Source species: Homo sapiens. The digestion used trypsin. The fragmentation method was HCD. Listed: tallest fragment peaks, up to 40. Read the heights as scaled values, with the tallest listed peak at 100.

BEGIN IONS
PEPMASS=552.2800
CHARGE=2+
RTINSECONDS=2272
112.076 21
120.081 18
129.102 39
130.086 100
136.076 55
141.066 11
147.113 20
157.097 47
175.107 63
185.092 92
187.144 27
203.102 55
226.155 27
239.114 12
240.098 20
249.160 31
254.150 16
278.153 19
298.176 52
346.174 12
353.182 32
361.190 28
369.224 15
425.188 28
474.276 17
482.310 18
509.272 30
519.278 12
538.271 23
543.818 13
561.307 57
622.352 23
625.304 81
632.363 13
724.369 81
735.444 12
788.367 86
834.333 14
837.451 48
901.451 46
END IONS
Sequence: TTLYSLM[Oxidation]MK [95%]; alternatively TTLYSLMM[Oxidation]K [5%]
The site of the modification is ambiguous.
Elemental formula: C48H82N10O15S2 | Calculated monoisotopic mass: 1102.5403 Da | Error: +4.7 ppm | Species: Homo sapiens
Explained peaks (top candidate): 130.086 (y1-NH3) | 185.092 (b2-H2O) | 788.367 (y6) | 625.304 (y5) | 724.369 (y6-CH4SO) | 175.107 (a2) | 561.307 (y5-CH4SO) | 136.076 (imm(Y)) | 203.102 (b2) | 298.176 (b3-H2O) | 837.451 (y7-CH4SO) | 901.451 (y7) | 129.102 (y1-H2O) | 425.188 (y3) | 361.190 (y3-CH4SO) | 538.271 (y4) | 147.113 (y1) | 278.153 (y2) | 474.276 (y4-CH4SO)